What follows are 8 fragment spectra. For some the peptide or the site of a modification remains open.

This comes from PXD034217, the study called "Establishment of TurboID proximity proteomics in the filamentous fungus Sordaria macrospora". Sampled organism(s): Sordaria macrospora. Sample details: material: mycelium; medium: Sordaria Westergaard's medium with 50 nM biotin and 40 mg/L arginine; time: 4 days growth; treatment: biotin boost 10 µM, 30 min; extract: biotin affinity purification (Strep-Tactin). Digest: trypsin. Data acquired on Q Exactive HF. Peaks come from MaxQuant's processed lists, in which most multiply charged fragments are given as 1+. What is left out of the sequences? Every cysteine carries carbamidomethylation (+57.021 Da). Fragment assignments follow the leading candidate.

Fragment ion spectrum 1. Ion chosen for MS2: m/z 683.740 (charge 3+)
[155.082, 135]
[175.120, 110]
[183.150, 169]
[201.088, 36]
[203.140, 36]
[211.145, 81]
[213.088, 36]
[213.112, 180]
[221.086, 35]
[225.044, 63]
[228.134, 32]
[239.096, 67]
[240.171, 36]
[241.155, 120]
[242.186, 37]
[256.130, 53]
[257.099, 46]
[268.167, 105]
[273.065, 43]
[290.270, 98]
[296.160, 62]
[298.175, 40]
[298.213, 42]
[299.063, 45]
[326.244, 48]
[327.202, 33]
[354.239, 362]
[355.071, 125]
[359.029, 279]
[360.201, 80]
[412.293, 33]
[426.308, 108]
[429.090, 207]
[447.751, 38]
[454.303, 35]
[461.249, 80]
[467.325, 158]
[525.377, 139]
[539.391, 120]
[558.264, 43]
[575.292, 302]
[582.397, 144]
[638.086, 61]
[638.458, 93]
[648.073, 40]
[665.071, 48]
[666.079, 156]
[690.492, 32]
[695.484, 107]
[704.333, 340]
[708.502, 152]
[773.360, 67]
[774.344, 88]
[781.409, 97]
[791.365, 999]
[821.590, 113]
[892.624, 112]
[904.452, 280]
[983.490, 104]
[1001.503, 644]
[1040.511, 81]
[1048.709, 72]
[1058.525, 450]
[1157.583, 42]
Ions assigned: 155.082 -> internal GP | 175.120 -> y(1) | 183.150 -> internal PL-CO | 211.145 -> internal PL | 228.134 -> internal AVG | 241.155 -> b(2) | 242.186 -> internal LK | 268.167 -> internal GPL | 298.175 -> internal PLS | 298.213 -> b(5)^2 | 326.244 -> a(3) | 354.239 -> b(3) | 360.201 -> y(3) | 426.308 -> internal KLLA | 461.249 -> y(4) | 467.325 -> b(4) | 558.264 -> y(5)-NH3 | 575.292 -> y(5) | 690.492 -> b(6)-H2O | 704.333 -> y(6) | 708.502 -> b(6) | 773.360 -> y(7)-H2O | 774.344 -> y(7)-NH3 | 791.365 -> y(7) | 821.590 -> b(7) | 892.624 -> b(8) | 904.452 -> y(8) | 983.490 -> y(9)-H2O | 1001.503 -> y(9) | 1040.511 -> y(10)-H2O | 1048.709 -> b(10) | 1058.525 -> y(10) | 1157.583 -> y(11)
Sequences that fit:
#1 (fo)-VLILKLLAVGPLSENTGQR	fairly high

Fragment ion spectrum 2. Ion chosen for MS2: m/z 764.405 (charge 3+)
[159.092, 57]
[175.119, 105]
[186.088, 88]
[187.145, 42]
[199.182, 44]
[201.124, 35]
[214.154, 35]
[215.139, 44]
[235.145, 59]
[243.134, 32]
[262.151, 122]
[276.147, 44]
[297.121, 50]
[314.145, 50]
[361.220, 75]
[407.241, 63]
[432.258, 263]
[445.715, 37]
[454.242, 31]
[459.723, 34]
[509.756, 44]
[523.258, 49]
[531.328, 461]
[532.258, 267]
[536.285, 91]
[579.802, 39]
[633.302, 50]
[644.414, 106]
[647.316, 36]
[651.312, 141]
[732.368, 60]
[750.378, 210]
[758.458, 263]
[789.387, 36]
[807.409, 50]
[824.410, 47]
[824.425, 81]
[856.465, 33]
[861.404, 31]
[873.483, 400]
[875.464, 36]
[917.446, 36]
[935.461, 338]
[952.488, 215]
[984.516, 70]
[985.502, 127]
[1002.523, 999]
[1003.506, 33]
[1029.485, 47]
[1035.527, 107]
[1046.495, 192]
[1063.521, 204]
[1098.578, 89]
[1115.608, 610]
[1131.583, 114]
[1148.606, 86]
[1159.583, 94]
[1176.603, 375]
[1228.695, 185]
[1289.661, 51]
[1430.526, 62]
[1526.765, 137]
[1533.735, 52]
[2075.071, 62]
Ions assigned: 175.119 -> y(1) | 186.088 -> internal GQ | 215.139 -> internal LE-CO | 243.134 -> internal LE | 262.151 -> y(2) | 276.147 -> b(2)-H2O | 314.145 -> internal GQQ | 361.220 -> y(3) | 407.241 -> b(3) | 432.258 -> y(4) | 459.723 -> b(8)-NH3^2 | 523.258 -> b(9)-H2O^2 | 531.328 -> y(5) | 532.258 -> b(9)^2 | 536.285 -> b(4) | 579.802 -> b(10)-H2O^2 | 633.302 -> b(5)-H2O | 644.414 -> y(6) | 651.312 -> b(5) | 732.368 -> b(6)-H2O | 750.378 -> b(6) | 758.458 -> y(7) | 789.387 -> b(7)-H2O | 807.409 -> b(7) | 824.410 -> b(14)^2 | 856.465 -> y(8)-NH3 | 873.483 -> y(8) | 917.446 -> b(8)-H2O | 935.461 -> b(8) | 984.516 -> y(9)-H2O | 985.502 -> y(9)-NH3 | 1002.523 -> y(9) | 1035.527 -> a(9) | 1046.495 -> b(9)-NH3 | 1063.521 -> b(9) | 1098.578 -> y(10)-NH3 | 1115.608 -> y(10) | 1148.606 -> a(10) | 1159.583 -> b(10)-NH3 | 1176.603 -> b(10) | 1228.695 -> y(11)
Sequences that fit:
#1 (fo)-KHLEDVGQQLIEDNIVAVSR	fairly high

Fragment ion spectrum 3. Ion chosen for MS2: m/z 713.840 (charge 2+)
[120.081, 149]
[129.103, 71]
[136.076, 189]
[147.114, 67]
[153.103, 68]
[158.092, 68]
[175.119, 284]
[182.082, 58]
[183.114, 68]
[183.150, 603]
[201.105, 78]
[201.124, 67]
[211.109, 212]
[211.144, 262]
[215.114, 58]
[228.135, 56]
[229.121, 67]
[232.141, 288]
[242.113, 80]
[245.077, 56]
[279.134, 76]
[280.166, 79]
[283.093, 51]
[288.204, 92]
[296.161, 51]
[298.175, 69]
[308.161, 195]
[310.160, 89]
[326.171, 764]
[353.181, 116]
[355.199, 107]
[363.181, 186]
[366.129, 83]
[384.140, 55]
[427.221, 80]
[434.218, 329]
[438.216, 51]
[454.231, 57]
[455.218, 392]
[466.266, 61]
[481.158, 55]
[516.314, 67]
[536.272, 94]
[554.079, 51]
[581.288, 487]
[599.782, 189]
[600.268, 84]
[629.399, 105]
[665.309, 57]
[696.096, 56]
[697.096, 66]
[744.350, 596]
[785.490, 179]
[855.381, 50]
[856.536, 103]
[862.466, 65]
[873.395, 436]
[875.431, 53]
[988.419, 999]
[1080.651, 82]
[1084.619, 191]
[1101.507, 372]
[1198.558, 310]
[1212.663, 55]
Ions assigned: 120.081 -> imm(F) | 136.076 -> imm(Y) | 158.092 -> y(1)-NH3 | 175.119 -> y(1) | 183.150 -> internal PL-CO | 201.124 -> a(2) | 211.109 -> b(2)-H2O | 211.144 -> internal PL | 215.114 -> y(2)-NH3 | 229.121 -> b(2) | 232.141 -> y(2) | 245.077 -> internal DE | 298.175 -> a(3) | 308.161 -> b(3)-H2O | 326.171 -> b(3) | 363.181 -> y(3) | 434.218 -> y(4) | 536.272 -> b(5)-H2O | 581.288 -> y(5) | 599.782 -> y(10)^2 | 665.309 -> b(6)-H2O | 744.350 -> y(6) | 855.381 -> y(7)-H2O | 873.395 -> y(7) | 988.419 -> y(8) | 1101.507 -> y(9) | 1198.558 -> y(10)
Sequences that fit:
#1 (fo)-LSPLDEYFAMGR	medium
#2 LS(fo)PLDEYFAMGR	very low
Localization is not certain.

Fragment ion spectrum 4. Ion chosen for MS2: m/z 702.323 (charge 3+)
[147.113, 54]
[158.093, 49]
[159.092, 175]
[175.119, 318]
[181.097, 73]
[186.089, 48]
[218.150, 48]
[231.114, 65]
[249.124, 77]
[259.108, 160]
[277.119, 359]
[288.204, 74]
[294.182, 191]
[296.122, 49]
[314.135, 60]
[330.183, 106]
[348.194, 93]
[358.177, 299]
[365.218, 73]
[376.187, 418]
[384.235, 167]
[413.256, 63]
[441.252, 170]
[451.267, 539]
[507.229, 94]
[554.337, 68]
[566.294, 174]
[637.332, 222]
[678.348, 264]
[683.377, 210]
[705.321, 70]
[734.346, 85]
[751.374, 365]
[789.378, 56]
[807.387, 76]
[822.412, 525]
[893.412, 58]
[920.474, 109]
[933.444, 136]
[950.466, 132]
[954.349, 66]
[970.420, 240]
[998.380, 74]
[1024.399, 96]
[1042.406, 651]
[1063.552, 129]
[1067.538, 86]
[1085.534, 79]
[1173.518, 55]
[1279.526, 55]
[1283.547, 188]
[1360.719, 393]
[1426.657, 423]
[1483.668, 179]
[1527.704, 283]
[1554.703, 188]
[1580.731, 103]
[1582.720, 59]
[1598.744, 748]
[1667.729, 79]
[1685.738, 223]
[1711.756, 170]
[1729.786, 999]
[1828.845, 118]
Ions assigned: 158.093 -> y(1)-NH3 | 175.119 -> y(1) | 231.114 -> b(2)-H2O | 249.124 -> b(2) | 288.204 -> y(2) | 330.183 -> b(3)-H2O | 348.194 -> b(3) | 376.187 -> y(6)^2 | 451.267 -> y(3) | 566.294 -> y(4) | 637.332 -> y(5) | 734.346 -> y(6)-NH3 | 751.374 -> y(6) | 822.412 -> y(7) | 893.412 -> b(8) | 933.444 -> y(8)-NH3 | 950.466 -> y(8)
Sequences that fit:
#1 FTVM(ox)ATPEDFQANADYIR	medium

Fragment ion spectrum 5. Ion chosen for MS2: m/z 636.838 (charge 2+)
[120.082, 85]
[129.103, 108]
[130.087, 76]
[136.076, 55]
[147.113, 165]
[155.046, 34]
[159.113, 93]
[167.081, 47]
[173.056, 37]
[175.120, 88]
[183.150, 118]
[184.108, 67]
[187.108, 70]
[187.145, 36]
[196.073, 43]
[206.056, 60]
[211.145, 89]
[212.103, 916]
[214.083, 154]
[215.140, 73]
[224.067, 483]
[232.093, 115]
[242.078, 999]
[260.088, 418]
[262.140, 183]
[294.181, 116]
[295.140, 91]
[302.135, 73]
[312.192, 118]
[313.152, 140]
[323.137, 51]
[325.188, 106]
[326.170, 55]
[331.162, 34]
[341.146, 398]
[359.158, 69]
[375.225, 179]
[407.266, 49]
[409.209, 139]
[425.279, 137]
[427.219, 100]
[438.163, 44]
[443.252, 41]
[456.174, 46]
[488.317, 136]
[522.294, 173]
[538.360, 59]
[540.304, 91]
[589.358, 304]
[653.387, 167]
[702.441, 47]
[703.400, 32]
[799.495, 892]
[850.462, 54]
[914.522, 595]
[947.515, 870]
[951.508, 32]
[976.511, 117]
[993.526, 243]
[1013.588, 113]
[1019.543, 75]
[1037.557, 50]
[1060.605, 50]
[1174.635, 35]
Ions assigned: 129.103 -> y(1)-H2O | 130.087 -> y(1)-NH3 | 147.113 -> y(1) | 155.046 -> b(2)-H2O | 159.113 -> internal SV-CO | 173.056 -> b(2) | 183.150 -> internal PI-CO | 187.108 -> internal SV | 187.145 -> internal IT-CO | 211.145 -> internal PI | 215.140 -> internal IT | 232.093 -> a(3) | 242.078 -> b(3)-H2O | 260.088 -> b(3) | 262.140 -> y(2) | 294.181 -> internal PIT-H2O | 302.135 -> internal SVD | 312.192 -> internal PIT | 326.170 -> internal DPI | 331.162 -> a(4) | 341.146 -> b(4)-H2O | 359.158 -> b(4) | 375.225 -> y(3) | 425.279 -> internal PITL | 427.219 -> internal DPIT | 443.252 -> internal TLLD | 456.174 -> b(5)-H2O | 538.360 -> internal PITLL | 589.358 -> y(5) | 653.387 -> internal PITLLD | 702.441 -> y(6) | 799.495 -> y(7) | 914.522 -> y(8) | 993.526 -> b(10)-H2O | 1013.588 -> y(9)
Sequences that fit:
#1 (fo)-GSSVDPITLLDK	medium
#2 GS(fo)SVDPITLLDK	very low
Localization is not certain.

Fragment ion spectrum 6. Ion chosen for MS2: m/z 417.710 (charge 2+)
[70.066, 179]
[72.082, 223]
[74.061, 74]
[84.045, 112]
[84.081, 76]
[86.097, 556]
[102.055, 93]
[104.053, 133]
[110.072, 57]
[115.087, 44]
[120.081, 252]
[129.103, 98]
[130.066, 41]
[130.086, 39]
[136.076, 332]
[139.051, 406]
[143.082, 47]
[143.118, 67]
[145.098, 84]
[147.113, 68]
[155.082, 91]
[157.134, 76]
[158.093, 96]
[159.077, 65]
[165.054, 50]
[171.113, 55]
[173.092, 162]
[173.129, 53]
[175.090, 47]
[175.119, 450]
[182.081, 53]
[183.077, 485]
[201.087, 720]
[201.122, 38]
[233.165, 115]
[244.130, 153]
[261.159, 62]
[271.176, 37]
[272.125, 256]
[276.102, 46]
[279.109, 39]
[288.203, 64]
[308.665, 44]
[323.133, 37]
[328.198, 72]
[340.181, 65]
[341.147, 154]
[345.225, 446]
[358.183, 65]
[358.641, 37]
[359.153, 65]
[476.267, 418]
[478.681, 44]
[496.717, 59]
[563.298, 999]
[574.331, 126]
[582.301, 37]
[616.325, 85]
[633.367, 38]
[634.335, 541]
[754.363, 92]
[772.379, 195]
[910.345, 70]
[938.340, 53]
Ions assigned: 74.061 -> imm(T) | 86.097 -> imm(L/I) | 102.055 -> a(1) | 104.053 -> imm(M) | 115.087 -> internal AA-CO | 143.082 -> internal AA | 143.118 -> internal GI-CO | 158.093 -> y(1)-NH3 | 159.077 -> internal AS | 171.113 -> internal GI | 173.092 -> a(2) | 175.119 -> y(1) | 183.077 -> b(2)-H2O | 201.087 -> b(2) | 244.130 -> a(3) | 271.176 -> y(2)-NH3 | 272.125 -> b(3) | 276.102 -> internal SMG | 288.203 -> y(2) | 308.665 -> y(6)-H2O^2 | 328.198 -> y(3)-NH3 | 341.147 -> b(4)-H2O | 345.225 -> y(3) | 359.153 -> b(4) | 476.267 -> y(4) | 563.298 -> y(5) | 616.325 -> y(6)-H2O | 634.335 -> y(6)
Sequences that fit:
#1 (fo)-TAASMGIR	fairly high

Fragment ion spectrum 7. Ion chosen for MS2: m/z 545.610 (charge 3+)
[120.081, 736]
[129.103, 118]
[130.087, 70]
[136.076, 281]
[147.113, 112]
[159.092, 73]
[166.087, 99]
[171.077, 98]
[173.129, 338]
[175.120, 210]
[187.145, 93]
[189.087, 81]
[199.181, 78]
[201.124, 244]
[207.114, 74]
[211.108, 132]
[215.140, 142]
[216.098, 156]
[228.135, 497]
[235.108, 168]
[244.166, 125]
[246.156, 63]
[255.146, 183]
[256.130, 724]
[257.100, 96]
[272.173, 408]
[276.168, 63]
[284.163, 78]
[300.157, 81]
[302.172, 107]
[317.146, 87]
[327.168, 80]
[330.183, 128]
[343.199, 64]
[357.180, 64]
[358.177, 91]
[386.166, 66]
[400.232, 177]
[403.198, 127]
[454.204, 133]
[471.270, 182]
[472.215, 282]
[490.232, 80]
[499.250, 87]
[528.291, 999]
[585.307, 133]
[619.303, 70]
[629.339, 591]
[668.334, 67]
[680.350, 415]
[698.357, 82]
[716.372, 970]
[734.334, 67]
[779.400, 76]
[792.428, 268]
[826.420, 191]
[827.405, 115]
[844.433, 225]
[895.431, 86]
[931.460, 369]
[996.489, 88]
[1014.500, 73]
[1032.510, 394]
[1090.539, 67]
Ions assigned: 120.081 -> imm(F) | 171.077 -> internal TS-H2O | 173.129 -> internal SI-CO | 175.120 -> y(1) | 187.145 -> internal IT-CO | 189.087 -> internal TS | 201.124 -> internal SI | 207.114 -> internal FS-CO | 215.140 -> internal IT | 216.098 -> internal SQ | 228.135 -> a(2) | 235.108 -> internal FS | 255.146 -> y(2)-NH3 | 256.130 -> b(2) | 272.173 -> y(2) | 284.163 -> internal SIT-H2O | 302.172 -> internal SIT | 317.146 -> internal TSQ | 400.232 -> y(3) | 403.198 -> b(3) | 471.270 -> y(4) | 490.232 -> b(4) | 528.291 -> y(5) | 585.307 -> b(5)-H2O | 629.339 -> y(6) | 698.357 -> y(7)-H2O | 716.372 -> y(7) | 826.420 -> y(8)-H2O | 827.405 -> y(8)-NH3 | 844.433 -> y(8) | 931.460 -> y(9) | 1014.500 -> y(10)-H2O | 1032.510 -> y(10)
Sequences that fit:
#1 (fo)-NIFSITSQSTGAQPR	medium
#2 NIFS(fo)ITSQSTGAQPR	very low
Localization is not certain.

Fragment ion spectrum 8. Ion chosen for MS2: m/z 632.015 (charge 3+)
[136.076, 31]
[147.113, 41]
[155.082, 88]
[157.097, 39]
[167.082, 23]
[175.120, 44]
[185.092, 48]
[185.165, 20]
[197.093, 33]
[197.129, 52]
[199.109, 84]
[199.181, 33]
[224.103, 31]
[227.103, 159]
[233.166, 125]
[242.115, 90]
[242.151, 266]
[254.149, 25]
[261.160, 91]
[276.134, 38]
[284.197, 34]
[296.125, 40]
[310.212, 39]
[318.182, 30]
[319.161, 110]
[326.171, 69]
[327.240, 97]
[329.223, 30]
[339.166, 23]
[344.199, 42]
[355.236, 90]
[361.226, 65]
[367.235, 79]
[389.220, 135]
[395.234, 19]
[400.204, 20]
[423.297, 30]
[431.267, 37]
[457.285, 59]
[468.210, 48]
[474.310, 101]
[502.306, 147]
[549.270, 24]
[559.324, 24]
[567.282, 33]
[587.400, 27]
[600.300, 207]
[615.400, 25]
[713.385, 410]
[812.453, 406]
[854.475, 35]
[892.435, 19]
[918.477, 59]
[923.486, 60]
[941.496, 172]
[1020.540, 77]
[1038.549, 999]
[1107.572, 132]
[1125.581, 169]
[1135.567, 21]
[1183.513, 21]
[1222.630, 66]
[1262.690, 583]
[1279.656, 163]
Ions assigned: 147.113 -> y(1) | 155.082 -> internal GP | 157.097 -> internal PS-CO | 167.082 -> internal PS-H2O | 185.092 -> internal PS | 199.109 -> internal PE-CO | 224.103 -> internal GPS-H2O | 227.103 -> internal PE | 233.166 -> internal IF-CO | 242.115 -> internal GPS | 242.151 -> b(3) | 261.160 -> internal IF | 284.197 -> internal GLI | 318.182 -> internal FIG | 319.161 -> y(3) | 326.171 -> internal PEV | 327.240 -> a(4) | 339.166 -> internal GPSP | 355.236 -> b(4) | 431.267 -> internal GLIF | 474.310 -> a(5) | 502.306 -> b(5) | 600.300 -> y(6) | 713.385 -> y(7) | 812.453 -> y(8) | 923.486 -> y(9)-H2O | 941.496 -> y(9) | 1020.540 -> y(10)-H2O | 1038.549 -> y(10) | 1107.572 -> y(11)-H2O | 1125.581 -> y(11) | 1222.630 -> y(12) | 1279.656 -> y(13)
Sequences that fit:
#1 AGLIFIGPSPEVID(-h2o)ALGDK	fairly high